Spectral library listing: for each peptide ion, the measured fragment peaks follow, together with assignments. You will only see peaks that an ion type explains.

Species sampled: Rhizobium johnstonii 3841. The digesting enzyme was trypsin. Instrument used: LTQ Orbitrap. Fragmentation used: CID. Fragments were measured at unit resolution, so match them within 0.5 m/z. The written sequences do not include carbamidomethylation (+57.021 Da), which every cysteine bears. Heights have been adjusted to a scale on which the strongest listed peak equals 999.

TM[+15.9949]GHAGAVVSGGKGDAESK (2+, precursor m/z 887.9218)
434.29,340 y(4)+
514.33,116 b(5)+
606.52,232 y(6)+
642.50,128 b(7)+
741.53,158 b(8)+
764.21,319 y(17)++
771.44,366 b(17)++
791.55,129 y(8)+
840.52,377 b(9)+
879.25,999 precursor-H2O++
935.58,492 y(10)+
936.58,113 y(10)+ iso1
1034.68,309 y(11)+
1035.64,132 y(11)+ iso1
1133.66,224 y(12)+
1169.53,152 b(13)+
1243.67,113 y(14)-H2O+
1261.63,390 y(14)+
1332.68,172 y(15)+
1333.71,157 y(15)+ iso1
1341.67,322 b(15)+
1342.65,142 b(15)+ iso1
Estimated probability: 99%

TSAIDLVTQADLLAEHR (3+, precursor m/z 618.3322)
189.01,64 b(2)+
373.22,138 b(4)+
462.84,50 y(8)++
517.72,96 y(9)-H2O++
526.69,59 y(9)++
577.45,162 y(10)++
626.83,119 y(11)++
683.42,121 y(12)++
741.03,848 y(13)++
797.62,634 y(14)++
833.18,999 y(15)++
876.56,51 y(16)++
Estimated probability: 99%

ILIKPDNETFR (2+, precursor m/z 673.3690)
199.12,23 a(2)+
423.36,34 y(3)+
503.93,144 y(8)++
560.35,85 y(9)++
616.95,51 y(10)++
664.23,91 precursor-H2O++
666.40,121 y(5)+
781.45,40 y(6)+
878.45,999 y(7)+
879.49,39 y(7)+ iso1
923.60,23 b(8)+
1006.55,137 y(8)+
1119.70,66 y(9)+
Estimated probability: 90%

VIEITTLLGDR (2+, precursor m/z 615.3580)
347.27,278 y(3)+
455.19,101 b(4)+
460.30,109 y(4)+
606.19,999 precursor-H2O++
775.50,331 y(7)+
883.47,203 b(8)+
888.69,99 y(8)+
940.81,182 b(9)+
1017.63,145 y(9)+
Estimated probability: 99%